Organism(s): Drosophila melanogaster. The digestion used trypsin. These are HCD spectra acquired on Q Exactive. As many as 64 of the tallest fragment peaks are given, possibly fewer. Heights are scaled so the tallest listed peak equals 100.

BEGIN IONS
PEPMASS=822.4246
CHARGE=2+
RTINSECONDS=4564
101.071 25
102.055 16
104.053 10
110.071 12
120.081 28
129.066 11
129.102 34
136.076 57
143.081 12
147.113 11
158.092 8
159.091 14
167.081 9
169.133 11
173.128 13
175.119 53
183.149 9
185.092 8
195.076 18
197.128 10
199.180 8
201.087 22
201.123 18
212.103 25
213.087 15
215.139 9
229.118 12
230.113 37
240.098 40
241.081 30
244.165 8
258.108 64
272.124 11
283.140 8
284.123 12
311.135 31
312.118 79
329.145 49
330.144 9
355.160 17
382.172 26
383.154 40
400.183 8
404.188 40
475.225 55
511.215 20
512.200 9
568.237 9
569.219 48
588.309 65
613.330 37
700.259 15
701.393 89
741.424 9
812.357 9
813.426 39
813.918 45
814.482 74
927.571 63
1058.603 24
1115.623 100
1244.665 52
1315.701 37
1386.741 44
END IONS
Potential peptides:
- QEAAEGMLIILAGGDR [very strong]
Bond coverage: 11 of 15; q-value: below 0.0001; Protein: Cytokine-like nuclear factor N-PAC (Ndf, Q8T079); Measured neutral mass: 1642.835 Da
Fragment ions: 101.071: a1; 102.055: immonium E; 104.053: immonium M; 129.066: internal AG; 143.081: internal AA; 158.092: y1-17; 175.119: y1; 201.087: internal EA; 230.113: a2; 240.098: b2-18; 241.081: b2-17; 258.108: b2; 272.124: internal EAA; 311.135: b3-18; 312.118: b3-17; 329.145: b3; 330.144: y3-17; 382.172: b4-18; 383.154: b4-17; 400.183: b4; 404.188: y4; 475.225: y5; 511.215: b5-18; 512.200: b5-17; 568.237: b6-18; 569.219: b6-17; 588.309: y6; 700.259: b7-17; 701.393: y7; 812.357: b8-18; 813.426: precursor-18(2+); 813.918: precursor-17(2+); 814.482: y8; 1058.603: y10; 1115.623: y11; 1244.665: y12; 1315.701: y13; 1386.741: y14